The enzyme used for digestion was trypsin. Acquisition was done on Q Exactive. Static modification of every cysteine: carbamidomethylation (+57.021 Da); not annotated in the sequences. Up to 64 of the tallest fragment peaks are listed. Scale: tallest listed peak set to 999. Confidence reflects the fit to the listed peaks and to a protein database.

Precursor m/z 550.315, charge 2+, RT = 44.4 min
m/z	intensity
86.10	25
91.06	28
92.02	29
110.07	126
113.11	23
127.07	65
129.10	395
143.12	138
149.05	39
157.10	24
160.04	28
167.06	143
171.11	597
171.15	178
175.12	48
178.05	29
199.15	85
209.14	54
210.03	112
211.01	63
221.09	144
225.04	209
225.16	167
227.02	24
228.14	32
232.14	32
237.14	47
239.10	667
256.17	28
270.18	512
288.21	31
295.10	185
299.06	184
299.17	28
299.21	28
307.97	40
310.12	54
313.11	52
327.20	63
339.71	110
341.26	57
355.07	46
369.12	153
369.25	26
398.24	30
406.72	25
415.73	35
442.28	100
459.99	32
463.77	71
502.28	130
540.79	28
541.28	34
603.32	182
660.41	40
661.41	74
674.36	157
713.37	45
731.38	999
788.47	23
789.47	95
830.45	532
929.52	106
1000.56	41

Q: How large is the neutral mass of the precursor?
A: Computed: 1098.615 Da. Method: (m/z − 1.00728) × 2.

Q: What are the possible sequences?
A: VAVVGATGNVGR - high

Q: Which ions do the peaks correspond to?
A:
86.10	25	unassigned
91.06	28	unassigned
92.02	29	unassigned
110.07	126	unassigned
113.11	23	unassigned
127.07	65	unassigned
129.10	395	internal VG-CO
143.12	138	a2
149.05	39	unassigned
157.10	24	internal VG
160.04	28	unassigned
167.06	143	unassigned
171.11	597	b2
171.15	178	internal VV-CO
175.12	48	y1
178.05	29	unassigned
199.15	85	internal VV
209.14	54	unassigned
210.03	112	unassigned
211.01	63	unassigned
221.09	144	unassigned
225.04	209	unassigned
225.16	167	unassigned
227.02	24	unassigned
228.14	32	internal VGA
232.14	32	y2
237.14	47	unassigned
239.10	667	unassigned
256.17	28	internal VVG
270.18	512	b3
288.21	31	unassigned
295.10	185	unassigned
299.06	184	unassigned
299.17	28	unassigned
299.21	28	unassigned
307.97	40	unassigned
310.12	54	unassigned
313.11	52	unassigned
327.20	63	internal AVVG
339.71	110	unassigned
341.26	57	a4
355.07	46	unassigned
369.12	153	unassigned
369.25	26	b4
398.24	30	unassigned
406.72	25	y9-H2O^2
415.73	35	y9^2
442.28	100	unassigned
459.99	32	unassigned
463.77	71	unassigned
502.28	130	y5
540.79	28	unassigned
541.28	34	unassigned
603.32	182	y6
660.41	40	unassigned
661.41	74	unassigned
674.36	157	y7
713.37	45	y8-H2O
731.38	999	y8
788.47	23	unassigned
789.47	95	unassigned
830.45	532	y9
929.52	106	y10
1000.56	41	y11

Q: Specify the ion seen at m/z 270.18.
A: Peak m/z 270.18 -> b3: the first 3 residues (VAV), charge 1+.

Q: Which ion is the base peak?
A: Assignment for m/z 731.38: y8, i.e. the last 8 residues (GATGNVGR), charge 1+.